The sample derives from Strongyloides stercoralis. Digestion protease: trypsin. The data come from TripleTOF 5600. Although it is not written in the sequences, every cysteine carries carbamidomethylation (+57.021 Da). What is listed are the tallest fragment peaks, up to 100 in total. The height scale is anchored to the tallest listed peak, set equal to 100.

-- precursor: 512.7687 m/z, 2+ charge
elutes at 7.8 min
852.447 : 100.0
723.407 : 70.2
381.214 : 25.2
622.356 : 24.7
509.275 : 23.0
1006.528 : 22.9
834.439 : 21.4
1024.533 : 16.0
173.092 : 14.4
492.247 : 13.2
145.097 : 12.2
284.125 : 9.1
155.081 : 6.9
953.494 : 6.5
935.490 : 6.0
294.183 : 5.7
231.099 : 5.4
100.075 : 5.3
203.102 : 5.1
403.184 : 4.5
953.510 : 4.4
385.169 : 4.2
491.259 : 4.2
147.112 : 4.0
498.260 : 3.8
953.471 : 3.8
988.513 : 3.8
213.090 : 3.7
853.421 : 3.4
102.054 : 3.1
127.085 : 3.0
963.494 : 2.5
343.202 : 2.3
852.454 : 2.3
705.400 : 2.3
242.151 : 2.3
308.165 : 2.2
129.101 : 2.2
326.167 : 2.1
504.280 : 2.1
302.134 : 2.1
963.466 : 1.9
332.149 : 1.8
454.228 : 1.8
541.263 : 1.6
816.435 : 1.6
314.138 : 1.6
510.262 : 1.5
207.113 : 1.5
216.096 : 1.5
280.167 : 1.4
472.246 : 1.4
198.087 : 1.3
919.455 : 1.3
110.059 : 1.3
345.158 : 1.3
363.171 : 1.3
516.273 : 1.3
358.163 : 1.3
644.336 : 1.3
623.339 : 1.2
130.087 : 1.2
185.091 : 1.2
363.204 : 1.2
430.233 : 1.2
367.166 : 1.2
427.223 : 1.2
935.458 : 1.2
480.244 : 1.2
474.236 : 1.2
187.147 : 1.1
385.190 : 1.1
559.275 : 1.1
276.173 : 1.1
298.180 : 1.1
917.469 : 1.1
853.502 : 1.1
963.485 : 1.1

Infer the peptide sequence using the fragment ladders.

Precursor neutral mass is 1023.523 Da (m/z 512.7687, charge state 2+).

y ions: C-terminus first, starting mass water plus a proton (19.018):
y1 147.112: +128.094 = K
y2 294.183: +147.071 = F
y3 381.214: +87.031 = S
y4 509.275: +128.061 = Q
y5 622.356: +113.081 = L/I
y6 723.407: +101.051 = T
y7 852.447: +129.040 = E
y8 953.494: +101.047 = T
Beyond the last y ion, up to the whole peptide (MH+): 71.04 = A

The b series is read from the N-terminus and starts from a proton (1.007):
b2 173.092: +172.085 = tentatively A + T, order unknown
b3 302.134: +129.042 = E
b4 403.184: +101.050 = T
b5 516.273: +113.089 = L/I
b6 644.336: +128.063 = Q
What remains between the final b ion and the whole peptide (MH+, less water)? 362.18 = a gap (residues unknown)

Matched peptide: ATETIQSFK. Calculated mass: 1023.524 Da. The masses do not tell L from I, so that choice is not read from the ladders.

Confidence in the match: very high
Labelled peaks:
102.054  imm(E)
129.101  y1-H2O
130.087  y1-NH3
145.097  a2
147.112  y1
155.081  b2-H2O
173.092  b2
203.102  TE-CO internal
213.090  TE-H2O internal
231.099  TE internal
242.151  IQ internal
276.173  y2-H2O
284.125  b3-H2O
294.183  y2
302.134  b3
314.138  TET-H2O internal
332.149  TET internal
363.204  y3-H2O
381.214  y3
385.169  b4-H2O
403.184  b4
430.233  TIQS internal
491.259  y4-H2O
492.247  y4-NH3
498.260  b5-H2O
509.275  y4
516.273  b5
622.356  y5
644.336  b6
705.400  y6-H2O
723.407  y6
834.439  y7-H2O
852.447  y7
935.490  y8-H2O
953.494  y8
1024.533  prec